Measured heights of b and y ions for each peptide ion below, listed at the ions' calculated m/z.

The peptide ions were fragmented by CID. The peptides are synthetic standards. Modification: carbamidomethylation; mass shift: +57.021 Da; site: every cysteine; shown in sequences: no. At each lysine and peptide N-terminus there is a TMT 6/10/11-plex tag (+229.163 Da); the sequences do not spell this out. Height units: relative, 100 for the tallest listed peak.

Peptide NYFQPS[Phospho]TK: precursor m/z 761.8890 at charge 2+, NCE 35
344.213	9	b1
376.276	35	y1
477.323	43	y2
507.276	21	b2
508.754	4	y6++
590.286	2	y7++
644.322	27	y3
654.345	29	b3
741.375	44	y4
782.403	100	b4
869.433	1	y5
879.456	2	b5
1016.502	5	y6
1046.455	3	b6
1147.502	3	b7
1179.565	4	y7

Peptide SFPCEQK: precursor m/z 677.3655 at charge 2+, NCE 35
317.202	23	b1
376.276	13	y1
445.734	6	y5++
464.271	38	b2
504.334	21	y2
519.268	8	y6++
561.323	2	b3
633.377	14	y3
721.354	4	b4
793.408	8	y4
850.397	19	b5
890.460	100	y5
978.455	7	b6
1037.529	19	y6

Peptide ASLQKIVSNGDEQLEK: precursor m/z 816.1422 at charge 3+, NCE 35
376.276	19	y1
493.824	29	b5++
501.323	71	b3
505.318	14	y2
550.366	33	b6++
599.900	57	b7++
618.402	14	y3
629.382	5	b4
643.416	24	b8++
700.437	29	b9++
728.948	10	b10++
746.461	14	y4
786.461	100	b11++
850.983	24	b12++
875.504	43	y5
909.522	10	y12++
915.012	29	b13++
971.554	14	b14++
973.552	5	y13++
986.640	10	b5
990.531	5	y6
1036.075	29	b15++
1047.552	19	y7
1073.610	19	y15++
1099.724	10	b6
1161.595	5	y8
1198.792	5	b7
1248.627	24	y9
1347.695	10	y10

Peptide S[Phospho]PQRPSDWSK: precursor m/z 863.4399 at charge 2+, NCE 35
376.276	7	y1
397.169	4	b1
438.221	4	b5++
463.308	3	y2
622.280	3	b3
632.290	4	b8++
649.387	51	y3
665.359	16	y9++
675.806	100	b9++
764.414	4	y4
778.381	14	b4
851.446	1	y5
948.499	21	y6
1077.493	24	b7
1104.600	3	y7
1329.711	12	y9

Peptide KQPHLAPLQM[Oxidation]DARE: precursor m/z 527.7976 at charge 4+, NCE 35
317.204	3	b4+++
319.134	2	y5++
354.899	9	b5+++
375.199	10	y3
378.578	29	b6+++
383.163	4	y6++
410.929	5	b7+++
439.705	2	y7++
448.624	13	b8+++
475.303	19	b4++
488.232	45	y8++
490.226	7	y4
491.310	23	b9+++
507.921	2	y13+++
531.845	3	b5++
540.322	4	b10+++
567.363	100	b6++
578.664	16	b11+++
580.292	2	y10++
587.428	2	b1
602.343	2	b12+++
637.261	14	y5
654.377	8	b13+++
672.432	22	b8++
736.461	6	b9++
765.320	8	y6
975.456	5	y8

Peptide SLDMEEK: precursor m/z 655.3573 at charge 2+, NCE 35
317.202	10	b1
376.276	31	y1
430.286	9	b2
505.318	23	y2
545.313	100	b3
634.361	10	y3
676.354	6	b4
765.401	92	y4
805.396	20	b5
880.428	20	y5
934.439	22	b6
993.512	12	y6

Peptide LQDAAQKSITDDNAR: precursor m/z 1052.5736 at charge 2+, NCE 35
343.254	10	b1
360.199	36	y3
471.313	9	b2
475.226	52	y4
586.340	75	b3
590.253	7	y5
624.841	1	y9++
657.377	9	b4
688.870	3	y10++
691.301	12	y6
724.389	2	y11++
728.414	11	b5
757.951	2	b10++
759.907	100	y12++
804.385	7	y7
815.464	13	b11++
817.421	6	y13++
856.473	9	b6
872.978	12	b12++
881.450	8	y14++
891.417	18	y8
929.999	5	b13++
965.518	20	b14++
1213.730	13	b7
1248.675	12	y9
1300.763	7	b8
1376.733	8	y10
1413.847	10	b9
1447.770	9	y11
1514.894	6	b10
1518.807	68	y12
1629.921	75	b11
1633.834	9	y13
1744.948	57	b12
1761.893	7	y14
1858.991	3	b13
1930.028	13	b14

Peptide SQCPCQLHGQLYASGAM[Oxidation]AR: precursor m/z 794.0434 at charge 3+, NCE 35
521.250	15	y5
605.291	46	b3
608.282	23	y6
620.792	69	b8++
639.306	31	y12++
649.303	46	b9++
679.319	31	y7
695.848	8	y13++
713.332	100	b10++
769.874	85	b11++
842.383	54	y8
851.406	46	b12++
862.375	15	b5
886.924	31	b13++
888.419	15	y16++
930.440	15	b14++
955.467	38	y9
990.433	38	b6
994.469	15	b16++
1067.987	8	b17++
1083.525	23	y10
1103.518	85	b7
1140.547	62	y11
1277.606	15	y12

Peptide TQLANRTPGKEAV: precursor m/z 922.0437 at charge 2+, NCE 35
415.253	4	y6++
459.276	15	b2
543.827	9	y8++
572.361	19	b3
584.835	4	b9++
600.849	4	y9++
636.367	15	y10++
643.398	13	b4
675.424	13	y4
692.909	6	y11++
732.445	11	y5
757.441	21	b5
763.464	45	b10++
827.986	100	b11++
829.498	60	y6
863.504	47	b12++
930.546	6	y7
1014.589	9	b7
1086.647	8	y8
1168.664	8	b9
1200.690	8	y9
1271.727	8	y10
1384.811	4	y11

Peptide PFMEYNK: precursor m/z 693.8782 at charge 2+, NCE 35
376.276	46	y1
457.236	3	y5++
474.291	46	b2
490.319	32	y2
530.770	2	y6++
605.332	48	b3
653.382	100	y3
734.374	97	b4
782.425	63	y4
897.438	32	b5
913.465	51	y5
1011.481	35	b6
1060.533	27	y6

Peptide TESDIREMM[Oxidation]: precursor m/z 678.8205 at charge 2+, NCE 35
460.260	3	b2
513.715	6	y8++
530.777	6	b7++
582.237	3	y4
596.297	12	b8++
662.319	100	b4
695.321	70	y5
775.404	3	b5